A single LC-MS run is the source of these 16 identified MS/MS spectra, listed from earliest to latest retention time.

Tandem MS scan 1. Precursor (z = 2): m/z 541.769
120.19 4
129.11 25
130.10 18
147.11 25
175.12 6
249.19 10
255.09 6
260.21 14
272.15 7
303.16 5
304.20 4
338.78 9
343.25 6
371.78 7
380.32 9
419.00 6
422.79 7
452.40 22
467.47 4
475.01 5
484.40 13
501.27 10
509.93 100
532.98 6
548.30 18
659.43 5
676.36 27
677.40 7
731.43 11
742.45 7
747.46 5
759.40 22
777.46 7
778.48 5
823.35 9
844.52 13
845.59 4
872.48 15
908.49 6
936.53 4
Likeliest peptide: DRFEQM[Oxidation]LK (99%)
Calculated mass: 1081.5226 Da; Matched intensity: 37%; Measured neutral mass: 1081.523 Da
Assigned peaks: 676.36 b5 | 129.11 y1-H2O | 147.11 y1 | 548.30 b4 | 260.21 y2 | 484.40 y7(2+) | 338.78 b5(2+) | 823.35 b6 | 272.15 b2 | 677.40 b5 13C | 255.09 b2-NH3 | 908.49 a7 | 532.98 parent-H2O(2+) | 659.43 b5-NH3 | 936.53 b7 | 120.19 imm. F

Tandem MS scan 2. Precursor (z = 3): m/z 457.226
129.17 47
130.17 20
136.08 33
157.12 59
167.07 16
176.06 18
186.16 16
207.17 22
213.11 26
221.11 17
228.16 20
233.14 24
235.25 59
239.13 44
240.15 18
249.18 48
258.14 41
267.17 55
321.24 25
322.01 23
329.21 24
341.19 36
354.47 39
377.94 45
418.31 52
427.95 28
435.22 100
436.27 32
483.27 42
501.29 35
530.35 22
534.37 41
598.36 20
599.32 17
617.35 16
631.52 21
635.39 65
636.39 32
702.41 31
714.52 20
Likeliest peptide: HEFSPHTVPYR (99%)
Calculated mass: 1368.6575 Da; Matched intensity: 44%; Measured neutral mass: 1368.656 Da
Assigned peaks: 435.22 y3 or y7(2+) | 635.39 y5 | 157.12 y1-H2O | 267.17 b2 | 249.18 b2-H2O | 239.13 a2 | 483.27 b4-H2O | 534.37 y4 | 501.29 b4 | 136.08 imm. Y | 636.39 y5 13C | 321.24 y2-NH3 | 598.36 b5 or b10(2+)

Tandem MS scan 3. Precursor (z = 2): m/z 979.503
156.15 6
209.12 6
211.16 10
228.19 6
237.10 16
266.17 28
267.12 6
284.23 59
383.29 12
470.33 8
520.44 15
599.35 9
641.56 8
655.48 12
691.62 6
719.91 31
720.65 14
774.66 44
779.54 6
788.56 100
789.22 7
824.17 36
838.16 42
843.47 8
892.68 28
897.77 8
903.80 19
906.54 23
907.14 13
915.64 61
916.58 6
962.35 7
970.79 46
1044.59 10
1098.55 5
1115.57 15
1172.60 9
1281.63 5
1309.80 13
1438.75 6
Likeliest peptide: ARIEEFNALAGHEHVHK (99%)
Calculated mass: 1956.9918 Da; Matched intensity: 61%; Measured neutral mass: 1956.991 Da
Assigned peaks: 788.56 b14(2+) | 284.23 y2 | 970.79 parent-H2O(2+) | 838.16 b15(2+) | 719.91 b13(2+) | 266.17 y2-H2O | 906.54 b16(2+) | 520.44 y4 | 1115.57 b10 | 1309.80 b12 | 655.48 b12(2+) | 383.29 y3 | 1044.59 b9 | 211.16 b2-NH3 | 599.35 b5 | 1172.60 b11 | 470.33 b4 | 1438.75 b13 | 228.19 b2 | 779.54 b14-H2O(2+) | 1281.63 a12

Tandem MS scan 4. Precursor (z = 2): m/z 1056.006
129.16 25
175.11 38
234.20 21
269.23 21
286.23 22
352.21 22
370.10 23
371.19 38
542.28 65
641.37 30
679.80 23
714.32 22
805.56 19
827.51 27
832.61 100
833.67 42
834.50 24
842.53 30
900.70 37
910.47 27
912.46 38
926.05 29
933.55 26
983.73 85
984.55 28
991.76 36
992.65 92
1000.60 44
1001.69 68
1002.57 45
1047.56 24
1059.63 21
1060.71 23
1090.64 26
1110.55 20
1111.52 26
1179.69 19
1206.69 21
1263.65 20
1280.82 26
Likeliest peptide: GAPGNTINHATSYWVGNHSK (90%)
Calculated mass: 2109.9980 Da; Matched intensity: 18%; Measured neutral mass: 2109.997 Da
Assigned peaks: 542.28 y5 | 371.19 y3 | 641.37 y6 | 827.51 y7 | 933.55 b10 | 129.16 b2 | 234.20 y2 | 1059.63 y9-H2O

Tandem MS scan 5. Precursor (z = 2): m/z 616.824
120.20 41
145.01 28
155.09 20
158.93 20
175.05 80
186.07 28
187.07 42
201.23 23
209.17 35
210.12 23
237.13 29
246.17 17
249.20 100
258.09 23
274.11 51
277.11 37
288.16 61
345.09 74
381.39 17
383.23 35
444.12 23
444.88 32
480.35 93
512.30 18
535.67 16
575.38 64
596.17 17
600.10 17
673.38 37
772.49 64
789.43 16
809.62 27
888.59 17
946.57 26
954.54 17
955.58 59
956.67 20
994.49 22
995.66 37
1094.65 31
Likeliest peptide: SGEAVVDMLRR (99%)
Calculated mass: 1231.6343 Da; Matched intensity: 34%; Measured neutral mass: 1231.633 Da
Assigned peaks: 480.35 y8(2+) | 175.05 y1 | 345.09 b4 | 575.38 y4 | 274.11 b3 | 444.88 y7(2+) | 145.01 b2 | 444.12 b5 | 246.17 a3 | 888.59 y7 | 789.43 y6

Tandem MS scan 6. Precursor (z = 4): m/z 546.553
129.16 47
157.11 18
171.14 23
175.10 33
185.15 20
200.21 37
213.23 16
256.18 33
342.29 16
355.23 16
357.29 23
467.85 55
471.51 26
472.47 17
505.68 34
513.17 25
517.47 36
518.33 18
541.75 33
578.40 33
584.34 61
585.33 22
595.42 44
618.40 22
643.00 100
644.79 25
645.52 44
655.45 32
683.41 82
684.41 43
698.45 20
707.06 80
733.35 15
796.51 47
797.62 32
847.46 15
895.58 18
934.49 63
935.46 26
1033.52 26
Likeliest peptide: RGVAEAVLVVGVVSNDSNNKR (99%)
Calculated mass: 2182.1818 Da; Matched intensity: 54%; Measured neutral mass: 2182.183 Da
Assigned peaks: 683.41 b7 | 934.49 y8 | 584.34 b6 | 467.85 y8(2+) | 129.16 a1 | 796.51 b8 | 595.42 y11(2+) | 684.41 b7 13C | 517.47 y9(2+) or b11-H2O(2+) | 175.10 y1 | 935.46 y8 13C | 1033.52 y9 | 644.79 y12(2+) | 513.17 b5 or y4-H2O | 618.40 y5 | 585.33 b6 13C | 157.11 y1-H2O or b3(2+) | 895.58 b9 | 342.29 b7(2+) | 847.46 y7 | 733.35 y6

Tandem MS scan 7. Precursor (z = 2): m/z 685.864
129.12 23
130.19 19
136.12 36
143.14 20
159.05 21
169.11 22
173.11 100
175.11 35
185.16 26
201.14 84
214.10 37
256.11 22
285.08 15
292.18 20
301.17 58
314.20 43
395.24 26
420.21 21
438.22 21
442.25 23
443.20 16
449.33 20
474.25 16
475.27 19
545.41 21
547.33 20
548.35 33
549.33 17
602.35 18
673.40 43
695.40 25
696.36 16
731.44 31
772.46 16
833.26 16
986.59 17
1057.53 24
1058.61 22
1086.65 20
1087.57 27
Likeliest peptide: SLLAYQWAHPGK (99%)
Calculated mass: 1369.7143 Da; Matched intensity: 46%; Measured neutral mass: 1369.713 Da
Assigned peaks: 173.11 a2 | 201.14 b2 | 301.17 y3 | 314.20 b3 | 136.12 imm. Y | 548.35 b5 | 695.40 y6 | 1057.53 y9 | 129.12 y1-H2O | 420.21 y4-H2O | 159.05 imm. W | 438.22 y4 | 986.59 y8

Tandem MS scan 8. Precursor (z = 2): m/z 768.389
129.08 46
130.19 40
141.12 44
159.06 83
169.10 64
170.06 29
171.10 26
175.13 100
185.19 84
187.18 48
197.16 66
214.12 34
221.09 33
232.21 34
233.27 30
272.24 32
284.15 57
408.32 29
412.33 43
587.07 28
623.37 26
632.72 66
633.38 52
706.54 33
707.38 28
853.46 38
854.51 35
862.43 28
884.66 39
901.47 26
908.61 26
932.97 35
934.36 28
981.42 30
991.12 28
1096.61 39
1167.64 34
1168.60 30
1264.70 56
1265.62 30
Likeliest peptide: TGLPADQFTSTIER (99%)
Calculated mass: 1534.7627 Da; Matched intensity: 36%; Measured neutral mass: 1534.763 Da
Assigned peaks: 175.13 y1 | 159.06 b2 | 1264.70 y11 | 141.12 b2-H2O | 412.33 a5 | 1096.61 y9 | 853.46 y7 | 1167.64 y10 | 706.54 y6 | 272.24 b3 | 981.42 y8 | 1168.60 y10 13C | 1265.62 y11 13C

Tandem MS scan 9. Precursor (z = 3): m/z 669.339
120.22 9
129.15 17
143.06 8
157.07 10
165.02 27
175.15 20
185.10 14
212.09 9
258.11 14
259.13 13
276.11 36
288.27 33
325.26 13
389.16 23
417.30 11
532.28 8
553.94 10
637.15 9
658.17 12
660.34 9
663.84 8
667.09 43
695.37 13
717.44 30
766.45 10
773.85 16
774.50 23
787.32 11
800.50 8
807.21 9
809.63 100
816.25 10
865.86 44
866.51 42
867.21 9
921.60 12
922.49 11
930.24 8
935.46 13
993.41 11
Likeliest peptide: M[Oxidation]QLALTPEEAAFRDELR (99%)
Calculated mass: 2004.9939 Da; Matched intensity: 56%; Measured neutral mass: 2004.995 Da
Assigned peaks: 809.63 y14(2+) | 865.86 y15(2+) | 667.09 y11(2+) | 276.11 b2 | 288.27 y2 | 717.44 y12(2+) | 389.16 b3 | 175.15 y1 | 773.85 y13(2+) | 258.11 b2-H2O | 417.30 y3 | 553.94 y9(2+) | 157.07 y1-H2O | 800.50 y14-H2O(2+) | 930.24 y16(2+) | 532.28 y4

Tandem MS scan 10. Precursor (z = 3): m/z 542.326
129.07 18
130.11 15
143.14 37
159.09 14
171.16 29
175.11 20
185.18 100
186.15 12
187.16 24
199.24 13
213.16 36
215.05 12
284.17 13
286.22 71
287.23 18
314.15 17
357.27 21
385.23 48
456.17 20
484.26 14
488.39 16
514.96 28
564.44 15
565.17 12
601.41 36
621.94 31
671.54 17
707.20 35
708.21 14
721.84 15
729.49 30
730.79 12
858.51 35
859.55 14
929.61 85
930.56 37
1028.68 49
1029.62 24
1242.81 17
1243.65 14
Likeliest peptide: IVAVDVVAEKLELAR (99%)
Calculated mass: 1623.9560 Da; Matched intensity: 60%; Measured neutral mass: 1623.956 Da
Assigned peaks: 185.18 a2 | 929.61 y8 | 1028.68 y9 | 930.56 y8 13C | 213.16 b2 | 601.41 y5 | 858.51 y7 | 707.20 y13(2+) | 621.94 y11(2+) | 729.49 y6 | 514.96 y9(2+) | 1029.62 y9 13C | 175.11 y1 | 1242.81 y11 | 671.54 y12(2+) | 488.39 y4 | 564.44 y10(2+) | 859.55 y7 13C | 1243.65 y11 13C | 284.17 b3

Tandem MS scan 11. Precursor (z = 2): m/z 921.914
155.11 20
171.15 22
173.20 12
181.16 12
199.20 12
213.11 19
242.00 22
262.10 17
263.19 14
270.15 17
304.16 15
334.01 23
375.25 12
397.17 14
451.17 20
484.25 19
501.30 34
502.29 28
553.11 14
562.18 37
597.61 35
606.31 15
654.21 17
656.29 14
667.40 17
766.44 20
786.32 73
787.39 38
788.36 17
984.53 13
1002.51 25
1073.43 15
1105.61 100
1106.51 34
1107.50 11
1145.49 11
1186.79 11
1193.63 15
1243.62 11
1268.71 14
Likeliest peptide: DAM[Oxidation]GPSYPELVTDFER (90%)
Calculated mass: 1841.8142 Da; Matched intensity: 27%; Measured neutral mass: 1841.813 Da
Assigned peaks: 1105.61 y9 | 1106.51 y9 13C | 334.01 b3 | 766.44 y6 | 451.17 y3 | 667.40 y5 | 304.16 y2 | 1268.71 y10

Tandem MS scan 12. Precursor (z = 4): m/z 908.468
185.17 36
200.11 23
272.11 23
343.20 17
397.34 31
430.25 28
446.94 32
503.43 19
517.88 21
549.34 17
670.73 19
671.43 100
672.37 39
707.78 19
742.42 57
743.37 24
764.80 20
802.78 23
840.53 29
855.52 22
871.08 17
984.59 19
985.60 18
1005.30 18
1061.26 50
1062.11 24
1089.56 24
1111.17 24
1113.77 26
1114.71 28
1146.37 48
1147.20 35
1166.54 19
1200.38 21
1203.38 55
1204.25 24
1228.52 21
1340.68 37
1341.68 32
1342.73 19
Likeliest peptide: LREAGHEVIGYDPRPEVSDVANLEELAGALSAPR (99%)
Calculated mass: 3629.8438 Da; Matched intensity: 63%; Measured neutral mass: 3629.843 Da
Assigned peaks: 671.43 y7 | 742.42 y8 | 1203.38 b22(2+) or y23(2+) | 1061.26 b19(2+) | 1146.37 y22(2+) or b21(2+) | 672.37 y7 13C | 1340.68 y13 or b12 | 446.94 b8(2+) | 397.34 b7(2+) | 430.25 y4 | 1113.77 y11 | 743.37 y8 13C | 802.78 y23(3+) or b22(3+) | 200.11 b3(2+) | 272.11 y2 | 855.52 y9 | 764.80 y22(3+) or b21(3+) | 984.59 y10 | 707.78 b19(3+) | 670.73 b12(2+) or y13(2+) | 503.43 b9(2+) | 343.20 y3

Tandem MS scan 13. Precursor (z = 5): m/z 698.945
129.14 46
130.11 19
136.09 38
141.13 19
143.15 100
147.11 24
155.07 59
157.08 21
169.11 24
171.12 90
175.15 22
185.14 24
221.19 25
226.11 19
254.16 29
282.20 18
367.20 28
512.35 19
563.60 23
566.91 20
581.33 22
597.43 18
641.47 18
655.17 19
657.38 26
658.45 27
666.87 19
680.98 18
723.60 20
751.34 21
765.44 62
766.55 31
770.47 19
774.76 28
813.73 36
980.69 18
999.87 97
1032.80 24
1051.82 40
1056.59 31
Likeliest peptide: AVAPGVTTDELDRIAHEYMIDHGAYPSTLGYK (90%)
Calculated mass: 3489.6875 Da; Matched intensity: 54%; Measured neutral mass: 3489.689 Da
Assigned peaks: 143.15 a2 | 999.87 y26(3+) | 171.12 b2 | 765.44 y7 | 129.14 y1-H2O | 1051.82 y28(3+) | 136.09 imm. Y | 1056.59 y10 | 766.55 y7 13C | 774.76 y20(3+) | 367.20 y3 | 1032.80 y27(3+) | 147.11 y1 | 581.33 y5 | 597.43 y11(2+)

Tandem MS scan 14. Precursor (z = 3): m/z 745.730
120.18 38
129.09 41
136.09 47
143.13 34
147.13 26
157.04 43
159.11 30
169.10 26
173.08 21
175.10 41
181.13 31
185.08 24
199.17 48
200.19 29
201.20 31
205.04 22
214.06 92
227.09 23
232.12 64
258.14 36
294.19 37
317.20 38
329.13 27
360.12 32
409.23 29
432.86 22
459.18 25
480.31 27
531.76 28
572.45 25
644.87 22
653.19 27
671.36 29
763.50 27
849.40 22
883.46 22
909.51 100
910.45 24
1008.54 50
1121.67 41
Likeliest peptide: SSGLPTLPDFVLVGAEATAPHR (90%)
Calculated mass: 2234.1695 Da; Matched intensity: 47%; Measured neutral mass: 2234.168 Da
Assigned peaks: 909.51 y9 | 214.06 b3-H2O | 232.12 b3 | 1008.54 y10 | 157.04 b2-H2O or y1-H2O | 1121.67 y11 | 175.10 y1 or b2 | 120.18 imm. F | 294.19 y2-H2O | 409.23 y3 | 480.31 y4 | 763.50 y7-H2O | 147.13 a2 | 910.45 y9 13C | 173.08 b4(2+)

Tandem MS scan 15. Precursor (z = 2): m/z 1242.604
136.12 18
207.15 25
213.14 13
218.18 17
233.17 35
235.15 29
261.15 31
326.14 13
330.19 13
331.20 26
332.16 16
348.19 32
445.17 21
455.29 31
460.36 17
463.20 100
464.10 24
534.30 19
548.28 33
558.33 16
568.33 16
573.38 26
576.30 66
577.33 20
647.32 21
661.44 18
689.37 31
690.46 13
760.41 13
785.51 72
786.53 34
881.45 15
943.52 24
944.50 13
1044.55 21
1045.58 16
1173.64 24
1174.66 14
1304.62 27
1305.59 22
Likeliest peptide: AYAPYSDLIWMETGTPDLELAK (99%)
Calculated mass: 2483.1930 Da; Matched intensity: 46%; Measured neutral mass: 2483.193 Da
Assigned peaks: 785.51 y7 | 786.53 y7 13C | 548.28 b5-H2O | 235.15 b2 | 1304.62 y12 | 573.38 y5 | 331.20 y3 | 207.15 a2 | 943.52 y9 | 1173.64 y11 | 1305.59 y12 13C | 1044.55 y10 | 136.12 imm. Y | 460.36 y4 | 218.18 y2 | 1045.58 y10 13C | 881.45 b8 | 1174.66 y11 13C | 944.50 y9 13C

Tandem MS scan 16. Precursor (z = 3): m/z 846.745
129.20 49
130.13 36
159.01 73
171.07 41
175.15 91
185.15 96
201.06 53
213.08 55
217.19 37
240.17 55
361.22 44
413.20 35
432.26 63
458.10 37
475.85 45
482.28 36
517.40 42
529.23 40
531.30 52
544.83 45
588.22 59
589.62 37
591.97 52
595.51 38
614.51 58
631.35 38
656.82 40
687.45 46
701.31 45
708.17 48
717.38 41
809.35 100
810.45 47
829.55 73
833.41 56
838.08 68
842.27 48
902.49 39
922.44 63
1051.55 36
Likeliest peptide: GTDTTIAWKGDEVIELTSSTEER (90%)
Calculated mass: 2537.2133 Da; Matched intensity: 19%; Measured neutral mass: 2537.213 Da
Assigned peaks: 809.35 y7 | 175.15 y1 | 922.44 y8 | 708.17 y6 | 810.45 y7 13C | 1051.55 y9

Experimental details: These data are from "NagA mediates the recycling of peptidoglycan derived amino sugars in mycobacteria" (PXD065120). Sample: Mycolicibacterium smegmatis. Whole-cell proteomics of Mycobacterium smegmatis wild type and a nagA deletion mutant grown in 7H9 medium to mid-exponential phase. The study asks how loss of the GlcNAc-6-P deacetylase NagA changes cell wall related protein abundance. Recorded for this sample: material: whole cells; medium: Middlebrook 7H9; time: mid-exponential phase (OD600 0.8); genotype: wild type. The proteins underwent trypsin digestion. Acquisition was done on Orbitrap Fusion. Expect fragment mass errors of up to 0.5 m/z.